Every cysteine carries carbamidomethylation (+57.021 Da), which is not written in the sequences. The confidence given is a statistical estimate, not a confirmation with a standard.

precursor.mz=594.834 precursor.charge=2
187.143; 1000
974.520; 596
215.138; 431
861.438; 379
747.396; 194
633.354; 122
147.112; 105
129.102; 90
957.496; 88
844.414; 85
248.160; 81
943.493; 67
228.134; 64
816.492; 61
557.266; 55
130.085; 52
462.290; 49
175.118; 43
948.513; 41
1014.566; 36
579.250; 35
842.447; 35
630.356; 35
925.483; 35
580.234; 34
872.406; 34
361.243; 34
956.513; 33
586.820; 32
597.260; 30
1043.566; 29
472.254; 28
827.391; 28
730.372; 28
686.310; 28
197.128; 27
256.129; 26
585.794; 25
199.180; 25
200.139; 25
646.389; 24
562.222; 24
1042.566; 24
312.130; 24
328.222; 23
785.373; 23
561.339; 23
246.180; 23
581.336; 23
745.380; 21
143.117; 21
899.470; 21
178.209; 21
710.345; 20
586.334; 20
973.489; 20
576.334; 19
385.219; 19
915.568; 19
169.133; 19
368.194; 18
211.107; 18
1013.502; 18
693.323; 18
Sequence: TILNNGNTITK
Confidence: good, 90%
Other candidates: n/a
Modifications: none
Molecular formula: C50H89N15O18
Calculated mass: 1187.6510 Da
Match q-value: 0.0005
Order taken from the database: T1-I2
Assigned peaks: y1-H2O 129.102; y1-NH3 130.085; y1 147.112; a2 187.143; b2-H2O 197.128; internal LN-CO 200.139; b2 215.138; internal LN 228.134; y2 248.160; b3 328.222; y3 361.243; y4 462.290; y5 576.334; y6 633.354; b7-NH3 710.345; y7-NH3 730.372; y7 747.396; y8-NH3 844.414; y8 861.438; y9-H2O 956.513; y9-NH3 957.496; y9 974.520
Likely interfering peptide: GRDIDEVLNR [z=2] - y1 175.118; b5 557.266; y5 630.356; b6 686.310; y6 745.380; b7 785.373; y8 973.489

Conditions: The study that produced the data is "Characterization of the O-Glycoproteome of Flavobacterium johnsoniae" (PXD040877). The sample was prepared from Flavobacterium johnsoniae UW101. The sample: strain: UW101; extract: SDS-PAGE gel bands, trypsin digest. Enzyme used for proteolysis: trypsin. Instrument = Orbitrap Fusion Lumos.